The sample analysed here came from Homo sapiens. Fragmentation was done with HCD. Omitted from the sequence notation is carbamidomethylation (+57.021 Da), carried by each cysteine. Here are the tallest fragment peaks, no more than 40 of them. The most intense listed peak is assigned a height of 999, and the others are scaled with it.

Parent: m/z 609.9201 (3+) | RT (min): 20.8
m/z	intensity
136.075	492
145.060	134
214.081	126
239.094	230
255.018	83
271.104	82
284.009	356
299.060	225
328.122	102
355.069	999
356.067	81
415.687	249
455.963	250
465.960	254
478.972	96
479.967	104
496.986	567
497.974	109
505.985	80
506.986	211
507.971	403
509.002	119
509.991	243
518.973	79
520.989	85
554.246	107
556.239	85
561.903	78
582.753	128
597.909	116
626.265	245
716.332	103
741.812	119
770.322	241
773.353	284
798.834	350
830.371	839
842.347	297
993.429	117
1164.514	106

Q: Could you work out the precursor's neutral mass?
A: Subtract 1.00728 from the m/z and multiply the result by 3: 1826.738 Da.

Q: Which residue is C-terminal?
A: Lysine, written K.

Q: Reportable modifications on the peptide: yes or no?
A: No, there is none to report.

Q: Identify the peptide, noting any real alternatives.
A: GSSGGGSSSGGGYGGGSSSGGHK
Estimated probability: 99%
Other contenders: none

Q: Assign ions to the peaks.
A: 830.371 y10+, 136.075 immonium Y, 798.834 y20++, 842.347 y21++, 773.353 y9+, 415.687 y10++, 626.265 y15++, 770.322 y19++, 145.060 b2+, 582.753 y14++, 214.081 b3-H2O+, 741.812 y18++, 993.429 y11+, 554.246 y13++, 716.332 y8+, 328.122 b5-H2O+, 271.104 b4-H2O+, 561.903 y21+++